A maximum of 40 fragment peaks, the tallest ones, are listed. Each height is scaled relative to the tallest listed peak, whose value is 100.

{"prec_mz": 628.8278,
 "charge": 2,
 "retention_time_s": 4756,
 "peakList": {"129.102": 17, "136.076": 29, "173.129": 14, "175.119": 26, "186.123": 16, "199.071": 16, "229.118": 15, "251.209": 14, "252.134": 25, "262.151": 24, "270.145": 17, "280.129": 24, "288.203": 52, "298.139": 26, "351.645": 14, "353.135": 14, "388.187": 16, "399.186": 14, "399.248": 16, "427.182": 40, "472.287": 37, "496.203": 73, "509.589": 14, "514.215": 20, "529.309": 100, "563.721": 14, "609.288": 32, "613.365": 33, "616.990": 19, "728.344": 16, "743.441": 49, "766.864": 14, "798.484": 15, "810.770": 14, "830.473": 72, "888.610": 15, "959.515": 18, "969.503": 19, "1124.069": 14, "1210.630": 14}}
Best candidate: [Gln->pyro-Glu]-QSVESITGPISR - almost certain, 99%
PTMs: cyclisation to pyroglutamate on the N-terminus | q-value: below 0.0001 | Measured neutral mass: 1255.641 Da | Residues the ladder does not order: Q1-S2, I6-T7, P9-I10
Identified fragments: y5 at 529.309, b5-H2O at 496.203, y8 at 830.473, y7 at 743.441, b4 at 427.182, y4 at 472.287, b6-H2O at 609.288, b3 at 298.139, y1 at 175.119, b3-H2O at 280.129, y2 at 262.151, b5 at 514.215, y9 at 959.515, a3 at 270.145, b2 at 199.071, b7 at 728.344, internal VE at 229.118, a4 at 399.186

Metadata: The biological material was derived from Chlamydomonas reinhardtii. Sample conditions: material: soluble secretome of mating gametes; extract: SDS-PAGE gel slice, tryptic digest. Protein digestion was performed with trypsin. The instrument used was Orbitrap Fusion.